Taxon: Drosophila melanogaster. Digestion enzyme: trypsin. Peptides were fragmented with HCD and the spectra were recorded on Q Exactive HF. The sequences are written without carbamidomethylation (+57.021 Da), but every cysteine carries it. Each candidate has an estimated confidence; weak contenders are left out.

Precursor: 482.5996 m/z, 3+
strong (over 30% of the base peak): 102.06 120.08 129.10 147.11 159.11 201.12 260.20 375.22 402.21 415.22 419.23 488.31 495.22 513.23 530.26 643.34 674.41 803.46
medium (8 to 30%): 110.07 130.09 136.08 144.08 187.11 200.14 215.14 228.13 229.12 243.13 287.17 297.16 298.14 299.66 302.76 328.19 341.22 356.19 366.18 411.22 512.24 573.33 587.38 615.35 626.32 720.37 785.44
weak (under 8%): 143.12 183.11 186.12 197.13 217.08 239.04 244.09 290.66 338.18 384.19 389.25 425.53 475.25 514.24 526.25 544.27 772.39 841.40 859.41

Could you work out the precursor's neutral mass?
Applying (m/z − 1.00728) × 3 yields 1444.777 Da.

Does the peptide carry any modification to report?
No modification to report.

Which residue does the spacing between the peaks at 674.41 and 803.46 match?
A gap of 129.05 fits glutamate (E), residue mass 129.04.

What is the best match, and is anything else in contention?
KGTDQIESVLDIK, probability 99%

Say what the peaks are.
260.20  y2
530.26  b5
674.41  y6
488.31  y4
147.11  y1
129.10  y1-H2O
415.22  int(SVLD)
201.12  int(LD-CO)
803.46  y7
643.34  b6
513.23  b5-NH3
102.06  imm E
159.11  int(SV-CO)
375.22  y3
187.11  int(SV)
512.24  b5-H2O
785.44  y7-H2O
130.09  y1-NH3
215.14  int(IE-CO)
328.19  int(VLD)
229.12  int(LD)
287.17  b3
587.38  y5
615.35  a6
243.13  int(IE)
626.32  b6-NH3
772.39  b7
384.19  b4-H2O
841.40  b8-H2O
217.08  int(TD)
186.12  b2
244.09  int(DQ)

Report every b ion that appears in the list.
b2, b3, b5, b6 and b7.

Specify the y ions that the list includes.
y1, y2, y3, y4, y5, y6 and y7.

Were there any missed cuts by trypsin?
The peptide has 1, after K1.